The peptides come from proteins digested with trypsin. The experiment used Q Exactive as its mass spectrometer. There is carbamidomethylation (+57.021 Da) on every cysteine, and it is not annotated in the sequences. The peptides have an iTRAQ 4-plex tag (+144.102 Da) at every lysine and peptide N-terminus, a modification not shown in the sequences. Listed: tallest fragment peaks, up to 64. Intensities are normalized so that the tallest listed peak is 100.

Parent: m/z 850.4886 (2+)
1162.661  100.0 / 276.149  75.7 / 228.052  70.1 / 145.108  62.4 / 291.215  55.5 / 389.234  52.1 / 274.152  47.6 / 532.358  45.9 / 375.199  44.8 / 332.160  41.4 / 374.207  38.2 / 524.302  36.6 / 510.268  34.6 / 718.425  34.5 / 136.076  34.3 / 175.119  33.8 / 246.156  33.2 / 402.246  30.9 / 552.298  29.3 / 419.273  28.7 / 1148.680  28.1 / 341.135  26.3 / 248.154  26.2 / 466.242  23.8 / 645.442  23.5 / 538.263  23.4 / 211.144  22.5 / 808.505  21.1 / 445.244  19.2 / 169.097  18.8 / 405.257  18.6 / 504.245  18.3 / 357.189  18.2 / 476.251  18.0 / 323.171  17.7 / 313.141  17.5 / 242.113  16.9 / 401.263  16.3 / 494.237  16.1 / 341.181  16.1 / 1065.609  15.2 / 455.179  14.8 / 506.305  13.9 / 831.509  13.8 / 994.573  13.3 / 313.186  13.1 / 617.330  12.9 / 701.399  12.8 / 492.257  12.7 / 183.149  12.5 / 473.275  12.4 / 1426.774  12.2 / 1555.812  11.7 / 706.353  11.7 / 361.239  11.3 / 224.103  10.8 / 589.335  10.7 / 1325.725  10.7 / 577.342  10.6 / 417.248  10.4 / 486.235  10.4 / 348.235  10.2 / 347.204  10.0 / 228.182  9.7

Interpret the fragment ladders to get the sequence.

The 2+ precursor ion, m/z 850.4886, has neutral mass 1698.963 Da.

y ions: C-terminus first, starting mass water plus a proton (19.018):
y1 291.215: +272.197 = K(+144.10)
y2 419.273: +128.058 = Q
y3 532.358: +113.085 = L/I
y4 645.442: +113.084 = L/I
y5 808.505: +163.063 = Y
y 1148.680: +340.175 = an unassigned stretch
Remaining mass between the last y ion and MH+: 551.29 = an unassigned stretch

Stepping through the b ions from the N-terminus, beginning from a proton (1.007):
b1 276.149: +275.142 = M with the terminal +144.10
b2 389.234: +113.085 = L/I
b3 552.298: +163.064 = Y

That gives MLY[gap 340.175]YLLQK; these steps do not settle the rest. L stands for leucine or isoleucine, which have the same mass.

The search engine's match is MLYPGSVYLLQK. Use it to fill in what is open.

The gap of 340.175 is PGSV, calculated 340.175.
Whole peptide: calculated 1698.962 Da, measured 1698.963.

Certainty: 99%
Identified fragments:
imm(Y): 136.08
whole tag: 145.11
PGS-18 internal: 224.10
PGS internal: 242.11
a(1): 248.15
b(1): 276.15
y(1): 291.22
PGSV internal: 341.18
a(2): 361.24
LYP internal: 374.21
b(2): 389.23
y(2)-18: 401.26
y(2)-17: 402.25
y(2): 419.27
PGSVY internal: 504.25
a(3): 524.30
y(3): 532.36
b(3): 552.30
PGSVYL internal: 617.33
y(4): 645.44
y(5): 808.51
y(9): 1148.68